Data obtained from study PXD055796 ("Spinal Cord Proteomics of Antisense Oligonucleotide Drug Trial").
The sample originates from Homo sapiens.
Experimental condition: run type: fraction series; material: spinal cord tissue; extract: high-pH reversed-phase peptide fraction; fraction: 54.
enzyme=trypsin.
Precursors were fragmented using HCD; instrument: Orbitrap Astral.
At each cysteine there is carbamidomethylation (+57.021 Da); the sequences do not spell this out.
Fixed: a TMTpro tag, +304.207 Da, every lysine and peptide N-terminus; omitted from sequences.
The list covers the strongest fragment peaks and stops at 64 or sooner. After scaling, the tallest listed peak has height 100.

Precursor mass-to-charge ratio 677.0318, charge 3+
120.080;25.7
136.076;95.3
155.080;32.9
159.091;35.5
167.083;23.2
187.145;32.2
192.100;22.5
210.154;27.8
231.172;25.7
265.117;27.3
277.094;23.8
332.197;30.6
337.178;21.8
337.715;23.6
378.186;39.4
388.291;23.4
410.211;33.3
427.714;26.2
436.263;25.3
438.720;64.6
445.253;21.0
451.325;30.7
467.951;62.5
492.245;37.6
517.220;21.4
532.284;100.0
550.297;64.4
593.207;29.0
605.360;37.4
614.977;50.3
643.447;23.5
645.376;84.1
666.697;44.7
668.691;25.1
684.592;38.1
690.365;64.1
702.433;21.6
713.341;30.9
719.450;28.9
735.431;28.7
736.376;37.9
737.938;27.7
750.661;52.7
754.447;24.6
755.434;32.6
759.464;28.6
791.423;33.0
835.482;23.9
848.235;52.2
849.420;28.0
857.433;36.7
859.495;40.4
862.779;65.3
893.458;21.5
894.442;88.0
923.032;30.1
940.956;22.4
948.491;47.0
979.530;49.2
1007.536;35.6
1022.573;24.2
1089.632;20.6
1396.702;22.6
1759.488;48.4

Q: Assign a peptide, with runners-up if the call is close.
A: MNWTGLYTLLSGVNR, high

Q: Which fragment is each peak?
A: 136.076 is imm(Y) | 159.091 is imm(W) | 436.263 is b1+ | 445.253 is y4+ | 532.284 is y5+ | 550.297 is b2+ | 645.376 is y6+ | 736.376 is b3+ | 859.495 is y8+ | 894.442 is b5+ | 979.530 is a6+ | 1007.536 is b6+ | 1022.573 is y9+

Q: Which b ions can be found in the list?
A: b1, b2, b3, b5 and b6.

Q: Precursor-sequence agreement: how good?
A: Theoretical m/z = 677.0335, thus error = -2.5 ppm.

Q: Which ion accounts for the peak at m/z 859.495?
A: That's y8+ at m/z 859.495, in other words the last 8 residues (TLLSGVNR), charge 1+.